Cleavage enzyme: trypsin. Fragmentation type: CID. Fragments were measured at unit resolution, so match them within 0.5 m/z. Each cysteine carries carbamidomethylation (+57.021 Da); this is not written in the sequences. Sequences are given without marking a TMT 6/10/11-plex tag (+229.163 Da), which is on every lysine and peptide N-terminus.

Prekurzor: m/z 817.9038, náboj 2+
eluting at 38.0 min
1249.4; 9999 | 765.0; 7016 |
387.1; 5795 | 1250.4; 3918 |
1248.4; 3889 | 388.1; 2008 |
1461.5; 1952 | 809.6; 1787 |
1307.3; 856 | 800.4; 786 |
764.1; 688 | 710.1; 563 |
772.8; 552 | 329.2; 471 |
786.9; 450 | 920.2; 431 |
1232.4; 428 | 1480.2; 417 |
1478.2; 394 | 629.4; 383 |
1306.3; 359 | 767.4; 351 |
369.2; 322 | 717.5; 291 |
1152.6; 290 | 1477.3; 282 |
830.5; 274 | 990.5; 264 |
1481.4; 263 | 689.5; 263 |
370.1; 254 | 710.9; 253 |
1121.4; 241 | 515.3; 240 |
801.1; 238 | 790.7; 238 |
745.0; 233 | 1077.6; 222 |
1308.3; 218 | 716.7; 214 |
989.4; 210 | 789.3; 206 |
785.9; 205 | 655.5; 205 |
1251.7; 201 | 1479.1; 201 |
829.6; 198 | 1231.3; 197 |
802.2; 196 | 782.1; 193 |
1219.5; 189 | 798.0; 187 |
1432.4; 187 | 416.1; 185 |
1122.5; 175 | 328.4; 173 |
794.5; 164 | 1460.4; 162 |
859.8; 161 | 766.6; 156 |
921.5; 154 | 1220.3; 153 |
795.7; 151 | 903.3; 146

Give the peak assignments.
387.1: y3 +PDR
329.2: b1 +V
515.3: b3 +SV
629.4: b4 +N
989.4: b7 +SLC
1248.4: b10 +SGD
369.2: y3-H2O

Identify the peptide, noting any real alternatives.
VSVNSLCSGDPDR
Assignment confidence: high, 99%
Also possible: none